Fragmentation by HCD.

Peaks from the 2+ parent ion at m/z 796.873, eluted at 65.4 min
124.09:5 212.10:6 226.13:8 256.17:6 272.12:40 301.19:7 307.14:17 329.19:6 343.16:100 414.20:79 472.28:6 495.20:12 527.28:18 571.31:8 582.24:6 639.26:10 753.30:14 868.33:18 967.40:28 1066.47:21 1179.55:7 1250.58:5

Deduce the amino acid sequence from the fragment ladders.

The precursor sits at m/z 796.873 with charge 2+, so the neutral mass is 1591.731 Da.

The y-ion series, read from the C-terminus, with a start of 19.018 (water plus a proton):
y2 307.14: +288.12 = a mass that would fit C(+57.02) + K
y4 495.20: +188.06 = a mass that would fit G + M, or S + T
y5 582.24: +87.04 = S
y6 639.26: +57.02 = G
y7 753.30: +114.04 = N
y8 868.33: +115.03 = D
y9 967.40: +99.07 = V
y10 1066.47: +99.07 = V
y11 1179.55: +113.08 = L/I
y12 1250.58: +71.03 = A
From the last y ion to the whole peptide (MH+): 342.16 = a gap, not read here

b-ion ladder, read starting at the N-terminus, from a single proton (1.007):
b2 272.12: +271.11 = a mass that would fit D + R
b3 343.16: +71.04 = A
b4 414.20: +71.04 = A
b5 527.28: +113.08 = L/I

Putting the steps together: {271.11}AALVVDNGS{188.06}{288.12}. This is not a full sequence. Any L could be I.

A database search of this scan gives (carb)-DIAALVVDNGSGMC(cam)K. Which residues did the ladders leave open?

271.11: (carb)-DI, 271.117 by calculation
188.06: GM, 188.062 by calculation
288.12: C(cam)K, 288.126 by calculation
Peptide mass: 1591.733 Da (calculated).

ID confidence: 99%
Peaks accounted for:
mz,ion
256.17,internal-IAA
272.12,b2
307.14,y2
343.16,b3
414.20,b4
495.20,y4
527.28,b5
582.24,y5
639.26,y6
753.30,y7
868.33,y8
967.40,y9
1066.47,y10
1179.55,y11
1250.58,y12